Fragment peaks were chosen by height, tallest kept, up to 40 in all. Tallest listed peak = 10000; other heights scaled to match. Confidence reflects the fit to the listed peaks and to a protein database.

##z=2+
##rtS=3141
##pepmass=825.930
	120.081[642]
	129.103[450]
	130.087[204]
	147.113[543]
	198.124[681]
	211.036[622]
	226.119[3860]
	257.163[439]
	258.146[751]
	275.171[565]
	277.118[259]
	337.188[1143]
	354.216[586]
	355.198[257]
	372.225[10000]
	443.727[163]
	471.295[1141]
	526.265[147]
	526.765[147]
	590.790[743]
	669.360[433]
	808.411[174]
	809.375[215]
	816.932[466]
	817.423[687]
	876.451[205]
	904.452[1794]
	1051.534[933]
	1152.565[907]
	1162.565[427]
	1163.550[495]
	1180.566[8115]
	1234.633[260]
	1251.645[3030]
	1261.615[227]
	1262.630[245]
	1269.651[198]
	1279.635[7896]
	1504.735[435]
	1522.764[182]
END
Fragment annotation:
120.081: imm(F)
129.103: y1-H2O+
130.087: y1-NH3+
147.113: y1+
198.124: internal PQ-CO
226.119: internal PQ
257.163: y2-H2O+
258.146: y2-NH3+
275.171: y2+
277.118: internal EF
354.216: y3-H2O+
355.198: y3-NH3+
372.225: y3+
443.727: b8-H2O++
471.295: y4+
526.265: b9++
526.765: b9++ isotope
590.790: b10++
816.932: precursor-H2O++
817.423: precursor-NH3++
876.451: y7+
904.452: b8+
1051.534: b9+
1152.565: a10+
1162.565: b10-H2O+
1163.550: b10-NH3+
1180.566: b10+
1251.645: a11+
1261.615: b11-H2O+
1279.635: b11+
1504.735: b13+
Candidate peptides:
  RPSISFSEFEVPQK: secure
Modified residues: none | Measured neutral mass: 1649.845 Da

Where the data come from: Sample origin: Brucella abortus. Experimental condition: strain: 104-M; material: cells. For digestion, trypsin was used. Acquisition instrument: Q Exactive.